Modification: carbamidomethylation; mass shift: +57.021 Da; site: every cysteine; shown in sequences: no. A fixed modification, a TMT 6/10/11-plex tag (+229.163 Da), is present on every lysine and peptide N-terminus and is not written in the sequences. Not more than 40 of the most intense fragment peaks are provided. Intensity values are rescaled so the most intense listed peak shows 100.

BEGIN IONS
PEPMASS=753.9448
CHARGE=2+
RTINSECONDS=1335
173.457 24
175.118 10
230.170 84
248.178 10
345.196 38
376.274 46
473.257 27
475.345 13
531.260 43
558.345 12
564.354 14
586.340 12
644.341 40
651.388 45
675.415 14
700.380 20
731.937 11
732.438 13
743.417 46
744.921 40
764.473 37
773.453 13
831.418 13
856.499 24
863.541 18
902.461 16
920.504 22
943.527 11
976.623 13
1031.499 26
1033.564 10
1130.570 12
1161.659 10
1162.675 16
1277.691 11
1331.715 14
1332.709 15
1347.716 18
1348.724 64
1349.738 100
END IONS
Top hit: DGELVISSTK
Match confidence: 99%
Mods: only the fixed ones
Fragment assignments: {"230.170": "cleaved tag", "345.196": "b1+", "376.274": "y1+", "531.260": "b3+", "564.354": "y3+", "644.341": "b4+", "651.388": "y4+", "743.417": "b5+", "764.473": "y5+", "856.499": "b6+", "863.541": "y6+", "943.527": "b7+", "976.623": "y7+", "1162.675": "y9+"}

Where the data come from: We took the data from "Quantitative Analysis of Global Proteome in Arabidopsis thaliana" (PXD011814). The sample derives from Arabidopsis thaliana. Recorded for this sample: material: seedling. enzyme=trypsin. Instrument: Q Exactive, HCD.